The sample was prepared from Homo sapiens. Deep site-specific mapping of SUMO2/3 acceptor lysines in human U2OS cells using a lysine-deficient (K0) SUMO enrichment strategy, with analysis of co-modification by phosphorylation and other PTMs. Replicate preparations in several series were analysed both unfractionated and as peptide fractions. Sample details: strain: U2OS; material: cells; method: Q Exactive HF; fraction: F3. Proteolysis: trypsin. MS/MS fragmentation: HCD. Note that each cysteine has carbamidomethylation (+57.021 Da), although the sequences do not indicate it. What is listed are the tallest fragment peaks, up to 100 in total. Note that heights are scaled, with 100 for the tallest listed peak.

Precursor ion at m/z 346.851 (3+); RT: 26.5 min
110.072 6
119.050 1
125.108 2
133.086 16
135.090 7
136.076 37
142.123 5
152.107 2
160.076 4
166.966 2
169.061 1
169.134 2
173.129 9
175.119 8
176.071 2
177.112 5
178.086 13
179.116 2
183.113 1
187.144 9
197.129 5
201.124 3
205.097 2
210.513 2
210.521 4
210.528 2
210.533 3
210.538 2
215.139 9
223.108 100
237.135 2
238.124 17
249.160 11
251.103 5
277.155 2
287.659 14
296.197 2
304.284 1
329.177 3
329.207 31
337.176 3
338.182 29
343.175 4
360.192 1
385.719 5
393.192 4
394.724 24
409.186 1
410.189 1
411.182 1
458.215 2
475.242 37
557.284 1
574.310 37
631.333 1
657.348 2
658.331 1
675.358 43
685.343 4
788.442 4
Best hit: SYLTVHYR
Est. probability: 0.99
Other contenders: n/a
Modifications: none; Calculated monoisotopic mass: 1037.5294 Da; Matched intensity: 76%; Bonds covered: 6 of 7; Measured neutral mass: 1037.531 Da; Residues whose order the peaks leave open: S1-Y2
Marked peaks:
y1	175.119
y2	338.182
y3	475.242
y3 2+	238.124
y4	574.310
y4 2+	287.659
y5	675.358
y6	788.442
y6 2+	394.724
b2	251.103
y3-NH3	458.215
y4-NH3	557.284
y5-H2O	657.348
y5-NH3	658.331
y5-H2O 2+	329.177
y6-H2O 2+	385.719
a2	223.108
internal-TV-CO	173.129
internal-TV-H2O	183.113
internal-LT-CO	187.144
internal-LT-H2O	197.129
internal-TV	201.124
internal-LT	215.139
internal-VH	237.135
internal-YL-CO	249.160
internal-YL	277.155
imm. H	110.072
imm. Y	136.076